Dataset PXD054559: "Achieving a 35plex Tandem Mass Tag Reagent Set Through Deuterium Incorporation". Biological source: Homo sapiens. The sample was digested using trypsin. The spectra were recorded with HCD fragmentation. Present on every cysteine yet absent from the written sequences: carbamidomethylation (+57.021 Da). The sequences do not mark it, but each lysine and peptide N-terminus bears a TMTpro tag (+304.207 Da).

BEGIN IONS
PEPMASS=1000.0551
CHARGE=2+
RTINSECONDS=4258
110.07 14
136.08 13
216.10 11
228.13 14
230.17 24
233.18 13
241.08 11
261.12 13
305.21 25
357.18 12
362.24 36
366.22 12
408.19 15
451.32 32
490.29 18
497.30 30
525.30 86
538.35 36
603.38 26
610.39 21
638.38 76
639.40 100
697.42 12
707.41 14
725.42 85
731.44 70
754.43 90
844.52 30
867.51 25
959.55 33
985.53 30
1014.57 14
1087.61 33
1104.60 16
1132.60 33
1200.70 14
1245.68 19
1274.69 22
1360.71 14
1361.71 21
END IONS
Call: GYISPYFIN[+0.9840]TSK (prob. 99%)
Formula: C82[13C]14H145N15[15N]4O26
Monoisotopic mass: 1998.0959 Da
Cleavages seen: 10 of 11
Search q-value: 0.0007
Source protein: 60 kDa heat shock protein, mitochondrial (HSPD1, P10809)
Neutral mass: 1998.096 Da
Interpreted peaks:
136.08 imm(Y)
261.12 internal PY
305.21 whole tag
362.24 b1
408.19 internal PYF
451.32 y1
497.30 a2
525.30 b2
538.35 y2
610.39 a3
638.38 b3
639.40 y3
697.42 a4
707.41 b4-H2O
725.42 b4
754.43 y4
867.51 y5
985.53 b6
1014.57 y6
1104.60 a7
1132.60 b7
1245.68 b8
1274.69 y8
1360.71 b9
1361.71 b9 isotope